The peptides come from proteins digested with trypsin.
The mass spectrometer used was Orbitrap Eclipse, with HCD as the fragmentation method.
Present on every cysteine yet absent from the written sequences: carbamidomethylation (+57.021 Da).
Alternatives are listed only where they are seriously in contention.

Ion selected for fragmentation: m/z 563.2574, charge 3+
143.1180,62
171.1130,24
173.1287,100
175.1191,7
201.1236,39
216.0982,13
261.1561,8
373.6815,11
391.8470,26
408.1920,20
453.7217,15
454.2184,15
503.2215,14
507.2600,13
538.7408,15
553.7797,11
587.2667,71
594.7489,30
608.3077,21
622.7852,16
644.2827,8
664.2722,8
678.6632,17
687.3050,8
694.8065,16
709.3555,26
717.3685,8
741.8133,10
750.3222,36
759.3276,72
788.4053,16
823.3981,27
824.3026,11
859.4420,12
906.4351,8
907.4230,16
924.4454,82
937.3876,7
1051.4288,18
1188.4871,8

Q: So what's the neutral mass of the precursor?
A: The neutral mass is 1686.750 Da, from (m/z − 1.00728) × 3.

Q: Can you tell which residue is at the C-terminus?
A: K = lysine.

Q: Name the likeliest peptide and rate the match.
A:
* AVETVHNLCCNENK 99%

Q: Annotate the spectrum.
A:
143.1180: a2
171.1130: b2
261.1561: y2
594.7489: y9 2+
644.2827: y10 2+
664.2722: y5
694.8065: y11 2+
750.3222: y12-H2O 2+
759.3276: y12 2+
824.3026: y6
937.3876: y7
1051.4288: y8
1188.4871: y9
Another precursor seems to contribute: SITNTTVCTK, charge 2, m/z 562.79; its peaks: b2 201.1236, y3 408.1920, y4 507.2600, y5 608.3077, y6 709.3555, y7 823.3981, y8 924.4454